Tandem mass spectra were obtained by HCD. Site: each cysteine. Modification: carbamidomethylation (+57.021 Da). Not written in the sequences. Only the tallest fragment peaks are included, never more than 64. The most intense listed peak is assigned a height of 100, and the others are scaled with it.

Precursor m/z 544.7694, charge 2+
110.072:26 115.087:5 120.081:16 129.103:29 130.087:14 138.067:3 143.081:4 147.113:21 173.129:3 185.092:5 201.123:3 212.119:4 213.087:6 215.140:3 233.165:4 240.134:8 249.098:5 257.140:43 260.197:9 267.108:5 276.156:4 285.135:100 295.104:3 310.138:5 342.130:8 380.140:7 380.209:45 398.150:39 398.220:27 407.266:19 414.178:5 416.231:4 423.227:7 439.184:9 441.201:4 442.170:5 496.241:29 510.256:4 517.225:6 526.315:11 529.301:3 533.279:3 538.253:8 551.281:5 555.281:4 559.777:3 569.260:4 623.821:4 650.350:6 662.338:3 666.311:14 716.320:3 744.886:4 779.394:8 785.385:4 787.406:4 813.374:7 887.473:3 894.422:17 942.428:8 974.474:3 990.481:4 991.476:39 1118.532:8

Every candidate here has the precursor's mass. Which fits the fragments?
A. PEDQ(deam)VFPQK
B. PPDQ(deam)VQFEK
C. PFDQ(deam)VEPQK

Answer: B

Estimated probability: 99%
Fragment matches: [(120.08, "imm F"), (129.10, "y1-H2O"), (130.09, "y1-NH3"), (147.11, "y1"), (276.16, "y2"), (310.14, "b3"), (342.13, "int(PDQ(deam))"), (423.23, "y3"), (439.18, "b4"), (441.20, "int(PDQ(deam)V)"), (496.24, "y8++"), (510.26, "a5"), (533.28, "y4-H2O"), (538.25, "b5"), (551.28, "y4"), (569.26, "int(PDQ(deam)VQ)"), (650.35, "y5"), (666.31, "b6"), (779.39, "y6"), (785.39, "a7"), (813.37, "b7"), (894.42, "y7"), (942.43, "b8"), (991.48, "y8")]